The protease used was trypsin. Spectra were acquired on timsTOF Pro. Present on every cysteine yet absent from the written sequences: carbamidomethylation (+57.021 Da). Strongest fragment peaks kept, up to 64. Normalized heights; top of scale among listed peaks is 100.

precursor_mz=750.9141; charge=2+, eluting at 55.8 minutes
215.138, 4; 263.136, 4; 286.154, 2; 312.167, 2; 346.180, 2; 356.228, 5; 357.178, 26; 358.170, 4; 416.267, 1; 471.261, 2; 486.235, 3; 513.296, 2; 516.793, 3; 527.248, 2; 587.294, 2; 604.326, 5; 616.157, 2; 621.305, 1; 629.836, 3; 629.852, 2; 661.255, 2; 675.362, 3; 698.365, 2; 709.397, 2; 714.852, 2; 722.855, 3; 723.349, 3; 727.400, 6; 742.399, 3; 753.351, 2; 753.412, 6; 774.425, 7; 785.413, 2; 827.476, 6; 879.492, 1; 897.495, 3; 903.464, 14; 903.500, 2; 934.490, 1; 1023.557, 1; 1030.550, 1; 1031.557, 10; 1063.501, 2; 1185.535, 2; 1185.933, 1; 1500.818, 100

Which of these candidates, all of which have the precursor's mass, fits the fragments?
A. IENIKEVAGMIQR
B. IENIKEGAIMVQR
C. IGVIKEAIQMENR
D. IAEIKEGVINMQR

Best fit: A
The number of matched b and y ions is 10 for A, 6 for B, 1 for C and 0 for D.

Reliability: 99%
Ions assigned: [(416.267, "y3"), (604.326, "y5"), (675.362, "y6"), (774.425, "y7"), (903.464, "y8"), (1031.557, "y9"), (629.852, "y11²⁺"), (357.178, "b3"), (727.400, "b6"), (897.495, "b8"), (286.154, "y2-NH3"), (587.294, "y5-NH3"), (709.397, "b6-H2O"), (879.492, "b8-H2O"), (215.138, "a2"), (742.399, "p-NH3²⁺"), (1500.818, "p"), (356.228, "internal-NIK")]